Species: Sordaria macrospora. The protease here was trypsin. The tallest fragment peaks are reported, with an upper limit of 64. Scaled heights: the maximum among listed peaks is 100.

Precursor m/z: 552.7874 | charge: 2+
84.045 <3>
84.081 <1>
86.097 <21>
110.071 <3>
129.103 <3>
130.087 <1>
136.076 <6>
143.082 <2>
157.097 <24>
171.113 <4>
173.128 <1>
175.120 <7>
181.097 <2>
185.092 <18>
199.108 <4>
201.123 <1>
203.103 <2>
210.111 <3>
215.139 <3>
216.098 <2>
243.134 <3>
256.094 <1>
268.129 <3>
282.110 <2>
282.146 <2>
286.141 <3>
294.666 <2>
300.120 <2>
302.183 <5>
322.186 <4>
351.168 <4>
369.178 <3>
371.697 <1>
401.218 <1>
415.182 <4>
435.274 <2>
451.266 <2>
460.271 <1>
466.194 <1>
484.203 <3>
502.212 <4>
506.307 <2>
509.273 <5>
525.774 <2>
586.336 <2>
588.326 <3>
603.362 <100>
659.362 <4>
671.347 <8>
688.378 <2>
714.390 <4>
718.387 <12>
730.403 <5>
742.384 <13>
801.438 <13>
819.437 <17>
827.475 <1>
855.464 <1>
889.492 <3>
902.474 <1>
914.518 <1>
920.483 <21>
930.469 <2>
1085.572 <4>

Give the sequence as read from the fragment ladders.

Neutral precursor mass: 1103.560 Da, from m/z 552.7874 at charge 2+.

y series, C-terminal residue first, counted from water plus a proton (19.018):
y1 175.120: +156.102 = R
y2 322.186: +147.066 = F
y3 435.274: +113.088 = L/I
y4 506.307: +71.033 = A
y5 603.362: +97.055 = P
y6 718.387: +115.025 = D
y7 819.437: +101.050 = T
y8 920.483: +101.046 = T
Last y ion to whole peptide (MH+): 184.08 = a mass that would fit P + S

Start at 1.007 (a proton) and follow the b series from the N-terminus:
b2 185.092: +184.085 = a mass that would fit P + S
b3 286.141: +101.049 = T
b5 502.212: +216.071 = a mass that would fit D + T, or E + S
b 930.469: +428.257 = a stretch that the mass alone does not identify
What is left from the last b ion to MH+ less water: 156.09 = R

From these steps alone: <gap 184.085>TTDPALFR. Mass does not tell L from I, so L stands for either.

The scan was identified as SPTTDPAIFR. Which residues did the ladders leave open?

Gap 184.085 -> SP (184.085)
Calculated mass 1103.561 Da; observed 1103.560 Da.

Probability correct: 99%
Assigned peaks:
175.120,y1
322.186,y2
435.274,y3
506.307,y4
603.362,y5
302.183,y5(2+)
718.387,y6
819.437,y7
920.483,y8
509.273,y9(2+)
185.092,b2
286.141,b3
502.212,b5
930.469,b9
586.336,y5-17
801.438,y7-18
401.218,y7-18(2+)
902.474,y8-18
268.129,b3-18
369.178,b4-18
484.203,b5-18
157.097,a2
171.113,PT-28 internal
181.097,PT-18 internal
199.108,PT internal
203.103,TT internal
415.182,PTTD internal
86.097,imm(L/I)
Further peaks fit a co-eluting peptide: REASVAGAIAAAHYIR (3+), giving y3 451.266, y4 588.326, y5 659.362, b7 671.347, y6 730.403, b8 742.384, b9 855.464, y8 914.518